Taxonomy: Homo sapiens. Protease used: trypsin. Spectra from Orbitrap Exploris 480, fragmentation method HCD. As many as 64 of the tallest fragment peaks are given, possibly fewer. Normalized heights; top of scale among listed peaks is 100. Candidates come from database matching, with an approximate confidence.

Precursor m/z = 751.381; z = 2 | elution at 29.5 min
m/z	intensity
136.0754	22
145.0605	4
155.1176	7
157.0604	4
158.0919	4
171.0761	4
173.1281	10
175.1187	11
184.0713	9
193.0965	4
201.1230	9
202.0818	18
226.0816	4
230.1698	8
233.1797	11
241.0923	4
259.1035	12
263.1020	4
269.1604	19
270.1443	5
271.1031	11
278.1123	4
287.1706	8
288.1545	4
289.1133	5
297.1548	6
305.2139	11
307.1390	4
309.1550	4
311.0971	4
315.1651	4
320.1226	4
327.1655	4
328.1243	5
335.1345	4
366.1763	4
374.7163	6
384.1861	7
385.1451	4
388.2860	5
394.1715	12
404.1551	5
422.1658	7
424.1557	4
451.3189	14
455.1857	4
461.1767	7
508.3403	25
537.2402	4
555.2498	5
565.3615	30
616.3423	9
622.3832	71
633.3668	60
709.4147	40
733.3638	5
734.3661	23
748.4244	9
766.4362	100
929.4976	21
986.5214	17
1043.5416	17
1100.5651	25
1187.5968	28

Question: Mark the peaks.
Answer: 451.3189 is y1+ +K[TMTpro] | 508.3403 is y2+ +G | 565.3615 is y3+ +G | 622.3832 is y4+ +G | 709.4147 is y5+ +S | 766.4362 is y6+ +G | 929.4976 is y7+ +Y | 986.5214 is y8+ +G | 1043.5416 is y9+ +G | 1100.5651 is y10+ +G | 1187.5968 is y11+ +S | 202.0818 is b3+ +GGS | 315.1651 is b4+ +I | 748.4244 is y6-H2O+ | 184.0713 is b3-H2O+ | 297.1548 is b4-H2O+ | 384.1861 is b5-H2O+ | 555.2498 is b8-H2O+ | 287.1706 is a4+ | 145.0605 is int(GS) | 173.1281 is int(SI-CO) | 201.1230 is int(SI) | 259.1035 is int(SGGG) | 270.1443 is int(SIS-H2O) | 278.1123 is int(GGY) | 288.1545 is int(SIS) | 335.1345 is int(GGGY) | 136.0754 is imm(Y) | 305.2139 is whole tag

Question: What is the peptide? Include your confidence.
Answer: GGSISGGGYGSGGGK[TMTpro] (confident)

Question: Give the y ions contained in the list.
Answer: y1, y2, y3, y4, y5, y6, y7, y8, y9, y10 and y11.

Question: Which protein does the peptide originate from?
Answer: Keratin, type II cytoskeletal 2 epidermal (KRT2, P35908), residues 581 to 595.

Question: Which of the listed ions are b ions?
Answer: b3 and b4.

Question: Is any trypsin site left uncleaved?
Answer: Missed cleavages: none.